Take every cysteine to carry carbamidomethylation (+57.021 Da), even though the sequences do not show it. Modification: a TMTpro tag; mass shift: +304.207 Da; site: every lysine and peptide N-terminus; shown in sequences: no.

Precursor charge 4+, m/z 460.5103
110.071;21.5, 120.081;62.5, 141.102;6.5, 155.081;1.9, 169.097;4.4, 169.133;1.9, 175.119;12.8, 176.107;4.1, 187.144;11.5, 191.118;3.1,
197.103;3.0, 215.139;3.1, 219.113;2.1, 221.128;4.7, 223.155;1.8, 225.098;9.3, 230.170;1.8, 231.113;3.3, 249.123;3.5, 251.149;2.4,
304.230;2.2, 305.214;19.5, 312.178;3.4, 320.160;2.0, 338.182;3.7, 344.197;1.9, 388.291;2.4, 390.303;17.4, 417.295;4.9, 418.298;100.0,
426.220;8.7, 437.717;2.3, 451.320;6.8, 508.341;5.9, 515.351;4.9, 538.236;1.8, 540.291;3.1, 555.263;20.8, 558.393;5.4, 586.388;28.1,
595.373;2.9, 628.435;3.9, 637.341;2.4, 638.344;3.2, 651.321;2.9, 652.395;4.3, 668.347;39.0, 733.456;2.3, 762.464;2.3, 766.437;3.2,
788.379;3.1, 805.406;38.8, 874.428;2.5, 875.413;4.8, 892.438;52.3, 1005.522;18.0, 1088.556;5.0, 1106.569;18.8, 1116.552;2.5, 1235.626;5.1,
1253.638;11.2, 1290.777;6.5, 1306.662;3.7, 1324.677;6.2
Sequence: LPAFTLSHLENHR
Assignment confidence: confident, 99%
Lower-ranked matches: nothing close
Mods: only the fixed ones
Formula: C77[13C]7H132N22[15N]2O22
Precursor mass error: -0.1 ppm
Cleavages seen: 12 of 12
Taxon: Rattus norvegicus
Measured neutral mass: 1838.012 Da
Order taken from the database: none
Labelled peaks: 110.07 [imm. H] | 120.08 [imm. F] | 141.10 [int PA-CO] | 169.10 [int PA] | 175.12 [y1] | 187.14 [int TL-CO] | 191.12 [int AF-CO] | 197.10 [int SH-CO] | 215.14 [int TL] | 219.11 [int AF] | 221.13 [int FT-CO] | 223.16 [int HL-CO] | 225.10 [int SH] | 231.11 [int FT-H2O] | 249.12 [int FT] | 251.15 [int HL] | 305.21 [intact tag] | 312.18 [y2] | 320.16 [int AFT] | 338.18 [int LSH] | 390.30 [a1] | 418.30 [b1] | 426.22 [y3] | 437.72 [y7-H2O 2+] | 515.35 [b2] | 538.24 [y4-NH3] | 555.26 [y4] | 558.39 [a3] | 586.39 [b3] | 651.32 [y5-NH3] | 668.35 [y5] | 733.46 [b4] | 788.38 [y6-NH3] | 805.41 [y6] | 874.43 [y7-H2O] | 875.41 [y7-NH3] | 892.44 [y7] | 1005.52 [y8] | 1088.56 [y9-H2O] | 1106.57 [y9] | 1235.63 [y10-H2O] | 1253.64 [y10] | 1306.66 [y11-H2O] | 1324.68 [y11]

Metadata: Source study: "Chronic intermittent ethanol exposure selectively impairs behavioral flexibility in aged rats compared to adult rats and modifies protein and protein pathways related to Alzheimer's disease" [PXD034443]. Origin (species): Rattus norvegicus. Sample conditions: material: hippocampus; time: young adult (8 weeks old at start); tmt mix: ethanol gavage and water gavage rats; fraction: 16. Peptides were generated by digestion with trypsin. MS/MS acquired on Q Exactive HF.